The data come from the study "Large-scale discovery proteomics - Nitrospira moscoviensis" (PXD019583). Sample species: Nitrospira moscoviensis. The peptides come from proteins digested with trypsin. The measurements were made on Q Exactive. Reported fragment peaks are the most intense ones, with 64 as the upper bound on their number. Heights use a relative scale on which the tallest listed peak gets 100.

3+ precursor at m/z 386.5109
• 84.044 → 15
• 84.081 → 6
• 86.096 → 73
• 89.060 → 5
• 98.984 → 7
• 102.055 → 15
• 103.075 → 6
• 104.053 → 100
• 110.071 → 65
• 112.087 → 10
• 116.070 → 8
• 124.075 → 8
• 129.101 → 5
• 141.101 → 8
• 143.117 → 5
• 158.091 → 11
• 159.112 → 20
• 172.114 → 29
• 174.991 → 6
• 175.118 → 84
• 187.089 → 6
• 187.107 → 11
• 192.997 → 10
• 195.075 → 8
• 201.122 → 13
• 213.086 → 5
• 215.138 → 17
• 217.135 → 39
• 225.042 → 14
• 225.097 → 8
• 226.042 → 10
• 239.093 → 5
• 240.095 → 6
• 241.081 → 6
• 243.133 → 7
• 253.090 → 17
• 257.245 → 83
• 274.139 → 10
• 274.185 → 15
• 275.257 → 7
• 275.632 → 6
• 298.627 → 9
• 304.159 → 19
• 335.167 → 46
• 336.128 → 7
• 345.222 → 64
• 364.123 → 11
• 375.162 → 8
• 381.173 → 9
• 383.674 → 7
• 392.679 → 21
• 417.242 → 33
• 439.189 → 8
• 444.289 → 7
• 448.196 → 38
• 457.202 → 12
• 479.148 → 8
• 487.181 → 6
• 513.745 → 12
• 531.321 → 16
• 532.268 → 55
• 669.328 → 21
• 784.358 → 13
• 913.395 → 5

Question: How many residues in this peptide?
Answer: Number of residues: 9.

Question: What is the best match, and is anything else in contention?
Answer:
* MLEDHDIER	0.99

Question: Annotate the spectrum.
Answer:
- y1, 175.118
- y2, 304.159
- y3, 417.242
- y4, 532.268
- y5, 669.328
- y5++, 335.167
- y6, 784.358
- y6++, 392.679
- y7, 913.395
- y7++, 457.202
- y8++, 513.745
- y1-NH3, 158.091
- y6-H2O++, 383.674
- y7-H2O++, 448.196
- a2, 217.135
- int(LE-CO), 215.138
- int(DH-CO), 225.097
- int(LE), 243.133
- int(DH), 253.090
- immonium E-H2O, 84.044
- immonium L/I, 86.096
- immonium E, 102.055
- immonium M, 104.053
- immonium H, 110.071
- immonium R-NH3, 112.087

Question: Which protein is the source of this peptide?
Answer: PPM-type phosphatase domain-containing protein (NITMOv2_1451, A0A0K2GAA2), residues 204 to 212.